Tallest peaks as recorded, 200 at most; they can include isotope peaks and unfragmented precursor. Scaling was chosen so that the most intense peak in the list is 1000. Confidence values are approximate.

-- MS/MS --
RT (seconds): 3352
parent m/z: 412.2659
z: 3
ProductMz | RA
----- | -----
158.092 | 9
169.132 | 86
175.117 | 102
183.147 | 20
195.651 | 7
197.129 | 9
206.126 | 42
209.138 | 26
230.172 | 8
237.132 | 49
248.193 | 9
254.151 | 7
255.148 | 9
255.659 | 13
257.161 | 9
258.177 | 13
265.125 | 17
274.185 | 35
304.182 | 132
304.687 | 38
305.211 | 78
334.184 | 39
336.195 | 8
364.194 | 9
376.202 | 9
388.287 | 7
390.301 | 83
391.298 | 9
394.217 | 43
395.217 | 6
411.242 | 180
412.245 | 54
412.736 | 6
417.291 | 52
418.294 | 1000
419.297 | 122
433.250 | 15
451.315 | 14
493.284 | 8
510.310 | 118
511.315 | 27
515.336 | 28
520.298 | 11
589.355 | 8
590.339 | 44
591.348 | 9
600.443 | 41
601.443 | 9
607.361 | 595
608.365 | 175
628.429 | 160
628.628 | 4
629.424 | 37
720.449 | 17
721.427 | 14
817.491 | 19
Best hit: (tmtpro)-LPLPVHVR (very strong)
Mods: a TMTpro tag on the N-terminus
Share of listed intensity explained: 84%
Bonds covered: 7 of 7
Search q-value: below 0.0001
Protein match: TLC domain-containing protein 1 (TLCD1, Q96CP7)
Residues: 29-36
Protein's organism: Homo sapiens
Measured neutral mass: 1233.776 Da
Order not fixed by the main ion series: none
Peak labels:
ion	m/z
y1	175.117
y2	274.185
y3++	206.126
y4	510.310
y4++	255.659
y5	607.361
y5++	304.182
y6	720.449
y7	817.491
b1	418.294
b3	628.429
y1-NH3	158.092
y2-NH3	257.161
y3-NH3	394.217
y4-NH3	493.284
y5-NH3	590.339
a1	390.301
int(PV-CO)	169.132
int(PV)	197.129
int(VH-CO)	209.138
int(VH)	237.132
int(PVH)	334.184
int(PVHV)	433.250
intact tag	305.211
y5++ isotope	304.687
y3-NH3 isotope	395.217
b1 isotope	419.297
y4 isotope	511.315
y5-NH3 isotope	591.348
y5 isotope	608.365

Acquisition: Species in the dataset: Homo sapiens and Bos taurus. Experimental condition: strain: Expi293; material: cell line tryptic peptides; treatment: Tris quench. Proteolysis: trypsin. Fragment spectra were generated by HCD and measured on Orbitrap Ascend.